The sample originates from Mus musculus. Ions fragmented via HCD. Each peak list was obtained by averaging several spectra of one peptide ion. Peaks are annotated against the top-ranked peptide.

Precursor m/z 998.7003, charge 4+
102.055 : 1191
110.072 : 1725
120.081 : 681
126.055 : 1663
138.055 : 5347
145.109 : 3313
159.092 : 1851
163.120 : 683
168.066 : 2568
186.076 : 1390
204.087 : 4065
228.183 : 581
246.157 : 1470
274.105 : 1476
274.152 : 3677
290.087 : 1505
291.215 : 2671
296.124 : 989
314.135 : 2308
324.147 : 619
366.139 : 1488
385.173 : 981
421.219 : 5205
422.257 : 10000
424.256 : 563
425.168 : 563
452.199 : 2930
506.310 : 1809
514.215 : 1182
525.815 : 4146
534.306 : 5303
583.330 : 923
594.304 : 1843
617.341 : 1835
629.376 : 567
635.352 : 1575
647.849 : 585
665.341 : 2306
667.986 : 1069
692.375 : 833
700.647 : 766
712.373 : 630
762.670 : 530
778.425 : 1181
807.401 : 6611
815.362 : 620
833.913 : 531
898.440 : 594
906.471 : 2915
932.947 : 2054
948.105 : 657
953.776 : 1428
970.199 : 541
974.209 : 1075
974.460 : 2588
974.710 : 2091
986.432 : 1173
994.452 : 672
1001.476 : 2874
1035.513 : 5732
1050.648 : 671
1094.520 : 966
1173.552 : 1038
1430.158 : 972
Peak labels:
  291.215 y1
  422.257 y2
  594.304 y4
  665.341 y5
  778.425 y6
  525.815 y7++
  583.330 y8++
  647.849 y9++
  712.373 y10++
  833.913 y12++
  898.440 y13++
  700.647 y15+++
  762.670 y16+++
  815.362 y18+++
  986.432 y23+++
  274.152 b1
  421.219 b2
  534.306 b3
  635.352 b4
  692.375 b5
  807.401 b6
  906.471 b7
  1035.513 b8
  932.947 y14-H3PO4++
  1001.476 y15-H3PO4++
  1094.520 y16-H3PO4++
  1173.552 y18-H3PO4++
  1430.158 y23-H3PO4++
  617.341 b4-H2O
  246.157 a1
  506.310 a3
  974.209 parent-H3PO4++++
  994.452 parent-NH3++++
  274.105 int TGD
  296.124 int PTD-H2O
  314.135 int PTD
  324.147 int WH
  385.173 int PTDA
  514.215 int PTDAE
  102.055 E immonium
  110.072 H immonium
  120.081 F immonium
  159.092 W immonium
  145.109 cleaved tag
  974.460 parent-H3PO4++++ isotope
  974.710 parent-H3PO4++++ 2nd isotope
Ranked matches:
#1 [iTRAQ4plex]-EFITGDVEPTDAESAWHS[Phospho]ENEEEDK[iTRAQ4plex]LAGDMK[iTRAQ4plex] (high, 95%)
PTMs: an iTRAQ 4-plex tag on the N-terminus, phosphorylation on S18, an iTRAQ 4-plex tag on K25 and an iTRAQ 4-plex tag on K31; Monoisotopic mass: 3990.7720 Da; Backbone bonds with an ion: 22 of 30; Species: Mus musculus; Residues the ladder does not order: P9-E13, S14-A15, H17-S18, N20-E21, G28-D29